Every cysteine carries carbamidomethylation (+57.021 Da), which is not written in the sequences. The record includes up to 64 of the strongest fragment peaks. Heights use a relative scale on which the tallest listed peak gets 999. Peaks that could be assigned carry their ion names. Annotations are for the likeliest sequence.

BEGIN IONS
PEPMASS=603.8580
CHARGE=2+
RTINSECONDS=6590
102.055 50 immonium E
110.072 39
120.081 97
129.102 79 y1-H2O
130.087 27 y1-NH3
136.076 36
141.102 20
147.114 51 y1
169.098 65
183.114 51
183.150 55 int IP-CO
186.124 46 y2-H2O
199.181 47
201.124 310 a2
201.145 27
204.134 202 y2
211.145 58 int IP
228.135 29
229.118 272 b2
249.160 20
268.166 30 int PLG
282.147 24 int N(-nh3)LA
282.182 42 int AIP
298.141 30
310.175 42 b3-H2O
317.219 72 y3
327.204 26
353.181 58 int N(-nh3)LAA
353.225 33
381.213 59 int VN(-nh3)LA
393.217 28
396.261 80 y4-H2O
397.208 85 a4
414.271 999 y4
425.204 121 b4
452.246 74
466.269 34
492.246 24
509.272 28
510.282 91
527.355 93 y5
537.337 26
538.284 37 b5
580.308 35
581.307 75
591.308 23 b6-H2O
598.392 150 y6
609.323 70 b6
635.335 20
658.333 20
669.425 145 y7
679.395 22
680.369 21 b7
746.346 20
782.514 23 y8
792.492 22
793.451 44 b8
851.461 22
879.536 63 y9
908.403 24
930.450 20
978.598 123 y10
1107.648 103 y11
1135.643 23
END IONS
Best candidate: VEVN(-nh3)LAAIPLGK
How sure: 0.75
Close rivals: none in contention

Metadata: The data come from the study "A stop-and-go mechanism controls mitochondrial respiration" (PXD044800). Organism(s): Saccharomyces cerevisiae. Recorded for this sample: material: mitochondria. Digestion was done with trypsin. Source instrument: Orbitrap Exploris 480.